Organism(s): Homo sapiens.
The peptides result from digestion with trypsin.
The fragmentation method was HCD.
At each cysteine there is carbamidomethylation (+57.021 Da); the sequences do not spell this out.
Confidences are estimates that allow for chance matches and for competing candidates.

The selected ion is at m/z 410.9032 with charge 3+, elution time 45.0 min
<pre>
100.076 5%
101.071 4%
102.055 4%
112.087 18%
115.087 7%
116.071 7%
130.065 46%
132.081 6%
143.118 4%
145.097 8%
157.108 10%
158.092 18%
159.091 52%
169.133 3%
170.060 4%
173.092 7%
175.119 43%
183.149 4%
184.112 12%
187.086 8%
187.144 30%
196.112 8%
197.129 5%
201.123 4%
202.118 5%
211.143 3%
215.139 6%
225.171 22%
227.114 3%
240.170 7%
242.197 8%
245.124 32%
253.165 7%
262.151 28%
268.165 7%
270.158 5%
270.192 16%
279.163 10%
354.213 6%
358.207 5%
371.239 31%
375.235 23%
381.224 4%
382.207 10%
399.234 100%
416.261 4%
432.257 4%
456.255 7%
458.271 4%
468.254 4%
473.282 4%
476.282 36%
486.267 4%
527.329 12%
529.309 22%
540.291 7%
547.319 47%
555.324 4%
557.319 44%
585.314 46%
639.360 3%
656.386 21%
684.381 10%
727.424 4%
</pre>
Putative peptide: RIEWLSLASR - 85%; alternatively RIEWLSALSR - 10%
Two adjacent residues could be the other way round.
PTMs: none
Molecular formula: C55H91N17O15
Theoretical neutral mass: 1229.6881 Da
Precursor mass error: -0.2 ppm
Explained intensity: 51%
Cleavages seen: 5 of 9
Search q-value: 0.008
Protein: von Willebrand factor A domain-containing protein 3A (VWA3A, A6NCI4)
Species: Homo sapiens
What each peak is, assuming the first: 175.119 (y1), 262.151 (y2), 270.192 (b2), 399.234 (b3), 585.314 (b4), 157.108 (y1-18), 158.092 (y1-17), 245.124 (y2-17), 253.165 (b2-17), 381.224 (b3-18), 382.207 (b3-17), 242.197 (a2), 371.239 (a3), 557.319 (a4), 201.123 (LS internal), 102.055 (immonium E), 112.087 (immonium R-17), 159.091 (immonium W)